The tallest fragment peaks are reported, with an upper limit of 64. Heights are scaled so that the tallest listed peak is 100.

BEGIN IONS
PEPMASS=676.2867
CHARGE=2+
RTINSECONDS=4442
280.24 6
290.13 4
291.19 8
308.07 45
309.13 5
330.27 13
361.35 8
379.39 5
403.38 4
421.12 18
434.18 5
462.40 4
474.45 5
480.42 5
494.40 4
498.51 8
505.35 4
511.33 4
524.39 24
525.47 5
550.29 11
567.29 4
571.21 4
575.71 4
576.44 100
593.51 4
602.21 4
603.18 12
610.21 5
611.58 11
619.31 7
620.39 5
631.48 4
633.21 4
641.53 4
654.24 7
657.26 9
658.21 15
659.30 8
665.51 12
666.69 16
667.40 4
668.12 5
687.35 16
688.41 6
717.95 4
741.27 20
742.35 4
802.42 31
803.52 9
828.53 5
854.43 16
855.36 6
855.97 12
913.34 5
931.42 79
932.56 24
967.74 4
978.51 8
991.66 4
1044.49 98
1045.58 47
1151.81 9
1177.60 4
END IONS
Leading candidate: FC[Carbamidomethyl]IEDYYADR
Probability correct: 99%
Lower-ranked matches: none
Modified residues: carbamidomethylation on C2; Molecular formula: C60H82N14O20S; Calculated monoisotopic mass: 1350.5551 Da; Precursor mass error: +2.8 ppm; Intensity explained: 55%; Cleavages seen: 8 of 9; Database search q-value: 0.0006; Source protein: Glu/Leu/Phe/Val dehydrogenase family protein (MXAN_4327, Q1D4C2); Observed mass: 1350.559 Da
Labelled peaks: [(280.24, "a2+"), (308.07, "b2+"), (361.35, "y3+"), (403.38, "b3-H2O+"), (421.12, "b3+"), (524.39, "y4+"), (525.47, "y4+ isotope"), (550.29, "b4+"), (603.18, "y9++"), (665.51, "b5+"), (667.40, "precursor-H2O++"), (687.35, "y5+"), (688.41, "y5+ isotope"), (802.42, "y6+"), (803.52, "y6+ isotope"), (828.53, "b6+"), (913.34, "y7-H2O+"), (931.42, "y7+"), (932.56, "y7+ isotope"), (1044.49, "y8+"), (1045.58, "y8+ isotope"), (1177.60, "b9+")]

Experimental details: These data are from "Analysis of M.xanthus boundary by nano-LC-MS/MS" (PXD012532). Source species: Myxococcus xanthus DK 1622. Conditions of this sample: strain: DK1622; material: colony cells from interaction zone; medium: CTT agar (1.5%); pairing: wild type with wild type (non-boundary); genotype: wild type. Protease: trypsin. Instrument = LTQ Orbitrap Velos; fragmentation = CID. MS2 resolution: low (0.5 m/z tolerance).